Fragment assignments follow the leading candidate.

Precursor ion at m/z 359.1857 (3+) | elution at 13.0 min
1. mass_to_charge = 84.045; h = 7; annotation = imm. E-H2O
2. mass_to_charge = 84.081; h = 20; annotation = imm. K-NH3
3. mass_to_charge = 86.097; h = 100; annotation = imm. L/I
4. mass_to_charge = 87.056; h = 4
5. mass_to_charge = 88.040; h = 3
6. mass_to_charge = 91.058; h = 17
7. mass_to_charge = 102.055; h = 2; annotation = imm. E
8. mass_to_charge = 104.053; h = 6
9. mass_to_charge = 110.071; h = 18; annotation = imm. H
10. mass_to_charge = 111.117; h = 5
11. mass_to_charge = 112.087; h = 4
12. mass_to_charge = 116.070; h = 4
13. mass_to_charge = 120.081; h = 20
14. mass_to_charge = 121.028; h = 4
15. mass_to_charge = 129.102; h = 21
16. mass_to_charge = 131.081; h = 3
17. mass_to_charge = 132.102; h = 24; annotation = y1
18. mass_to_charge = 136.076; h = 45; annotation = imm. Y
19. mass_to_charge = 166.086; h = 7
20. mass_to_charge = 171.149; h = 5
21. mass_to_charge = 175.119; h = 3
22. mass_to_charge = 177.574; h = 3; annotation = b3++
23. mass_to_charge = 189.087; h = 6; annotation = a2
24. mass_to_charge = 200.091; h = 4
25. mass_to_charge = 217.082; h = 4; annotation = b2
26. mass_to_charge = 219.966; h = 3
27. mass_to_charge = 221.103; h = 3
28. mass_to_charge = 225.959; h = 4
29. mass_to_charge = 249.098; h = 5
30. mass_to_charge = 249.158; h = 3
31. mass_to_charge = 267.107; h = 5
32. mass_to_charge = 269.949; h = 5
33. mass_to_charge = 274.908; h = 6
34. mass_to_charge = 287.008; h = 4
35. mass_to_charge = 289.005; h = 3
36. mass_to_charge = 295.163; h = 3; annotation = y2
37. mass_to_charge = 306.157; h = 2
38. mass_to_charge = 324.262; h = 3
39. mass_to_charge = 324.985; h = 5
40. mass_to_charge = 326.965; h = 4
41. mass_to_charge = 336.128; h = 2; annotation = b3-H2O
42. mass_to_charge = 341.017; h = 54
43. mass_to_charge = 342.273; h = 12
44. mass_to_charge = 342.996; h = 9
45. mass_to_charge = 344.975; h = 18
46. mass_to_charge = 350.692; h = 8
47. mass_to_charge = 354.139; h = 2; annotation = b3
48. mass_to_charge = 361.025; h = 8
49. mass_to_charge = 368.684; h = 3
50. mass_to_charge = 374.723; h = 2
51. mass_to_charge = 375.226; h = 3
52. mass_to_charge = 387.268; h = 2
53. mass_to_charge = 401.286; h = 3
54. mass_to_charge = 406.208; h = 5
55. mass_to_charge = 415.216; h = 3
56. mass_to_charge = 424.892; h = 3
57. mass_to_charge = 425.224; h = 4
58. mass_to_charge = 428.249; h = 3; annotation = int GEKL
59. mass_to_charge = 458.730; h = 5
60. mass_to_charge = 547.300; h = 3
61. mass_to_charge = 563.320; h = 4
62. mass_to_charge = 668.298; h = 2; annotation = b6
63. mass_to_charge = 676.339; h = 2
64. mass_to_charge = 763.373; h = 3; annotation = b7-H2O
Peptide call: SEHGEKLYL
ID confidence: 0.98
Modified residues: none
Molecular formula: C48H74N12O16
Calculated mass: 1074.5346 Da
Precursor error: +0.6 ppm
Backbone bonds with an ion: 5 of 8
From protein: Cytoplasmic protein NCK2 (NCK2, O43639)
Taxon: Homo sapiens

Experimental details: The sample is from Homo sapiens. Sample details: material: kidney tumour tissue; clinical group: renal cell carcinoma; extract: HLA class I immunopeptides (W6/32 immunoprecipitation); fraction: 2. No protease step here; the peptides were measured undigested. The data come from Q Exactive HF.